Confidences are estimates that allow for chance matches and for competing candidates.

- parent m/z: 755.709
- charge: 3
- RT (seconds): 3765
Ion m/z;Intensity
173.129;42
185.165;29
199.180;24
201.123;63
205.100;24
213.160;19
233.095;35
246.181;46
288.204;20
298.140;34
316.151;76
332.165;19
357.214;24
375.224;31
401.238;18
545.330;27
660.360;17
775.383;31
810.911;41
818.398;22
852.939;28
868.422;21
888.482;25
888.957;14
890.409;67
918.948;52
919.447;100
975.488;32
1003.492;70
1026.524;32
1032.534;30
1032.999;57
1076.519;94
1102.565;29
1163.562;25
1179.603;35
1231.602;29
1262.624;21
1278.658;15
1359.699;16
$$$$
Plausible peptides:
1. ISDLTDGGFKEVIDDDAVEVK | firm
Chemical formula: C98H157N23O38
Calculated monoisotopic mass: 2264.1060 Da
Bond coverage: 16 of 20
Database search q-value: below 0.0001
Neutral mass: 2264.105 Da
Order not fixed by the main ion series: G7-F9, A17-V18, V20-K21
Peak identities: 173.129 -> a2, 185.165 -> int. VI-CO, 201.123 -> b2, 213.160 -> int. VI, 246.181 -> y2, 298.140 -> b3-H2O, 316.151 -> b3, 357.214 -> y3-H2O, 375.224 -> y3, 545.330 -> y5, 660.360 -> y6, 775.383 -> y7, 810.911 -> y15++, 868.422 -> y16++, 890.409 -> y8, 918.948 -> y17++, 919.447 -> y17++ isotope, 975.488 -> y18++, 1003.492 -> y9, 1032.999 -> y19++, 1076.519 -> y20++, 1102.565 -> y10, 1163.562 -> b11, 1231.602 -> y11, 1262.624 -> b12, 1359.699 -> y12

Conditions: Sample organism: Maribacter sp. MAR_2009_72. Conditions of this sample: strain: MAR_2009_72 (DSM 29384); material: cells; medium: HaHa_100V with 0.3 g/L casamino acids; treatment: galactose; dose: 2 g/L; time: harvest at OD600 0.25. Cleavage enzyme: trypsin. MS instrument: Q Exactive HF | fragmentation: HCD.